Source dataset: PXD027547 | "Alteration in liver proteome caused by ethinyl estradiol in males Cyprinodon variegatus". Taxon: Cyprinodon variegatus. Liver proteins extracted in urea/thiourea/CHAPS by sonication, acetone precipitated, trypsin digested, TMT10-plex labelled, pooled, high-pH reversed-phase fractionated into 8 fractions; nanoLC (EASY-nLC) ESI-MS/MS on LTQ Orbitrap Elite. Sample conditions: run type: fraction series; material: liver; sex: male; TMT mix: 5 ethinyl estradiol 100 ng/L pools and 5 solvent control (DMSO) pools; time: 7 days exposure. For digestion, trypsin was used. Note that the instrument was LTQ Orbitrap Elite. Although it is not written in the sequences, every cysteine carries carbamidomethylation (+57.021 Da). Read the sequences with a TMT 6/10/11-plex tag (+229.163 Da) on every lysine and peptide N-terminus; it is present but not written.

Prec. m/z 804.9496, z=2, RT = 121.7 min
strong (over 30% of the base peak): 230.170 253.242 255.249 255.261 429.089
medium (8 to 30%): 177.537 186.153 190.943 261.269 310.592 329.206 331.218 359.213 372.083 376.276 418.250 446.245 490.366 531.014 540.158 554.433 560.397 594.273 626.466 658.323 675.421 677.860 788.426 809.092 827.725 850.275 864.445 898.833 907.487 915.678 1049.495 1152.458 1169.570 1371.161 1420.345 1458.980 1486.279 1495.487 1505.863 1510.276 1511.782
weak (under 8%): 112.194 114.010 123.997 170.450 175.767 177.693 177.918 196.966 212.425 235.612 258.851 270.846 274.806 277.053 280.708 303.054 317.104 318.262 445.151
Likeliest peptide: ESPDYIDALK (98%)
Mods: only the fixed ones; Chemical formula: C67[13C]8H119N13[15N]2O23; Theoretical neutral mass: 1607.8812 Da; Error: +2.1 ppm; Cleavages seen: 6 of 9; Measured neutral mass: 1607.885 Da; Order taken from the database: P3-D4, Y5-I6, A8-L9
Labelled peaks: 230.170 cleaved tag | 560.397 y_3 | 376.276 y_1 | 1049.495 b_7 | 418.250 a_2 | 446.245 b_2 | 331.218 a_1 | 359.213 b_1 | 658.323 b_4 | 675.421 y_4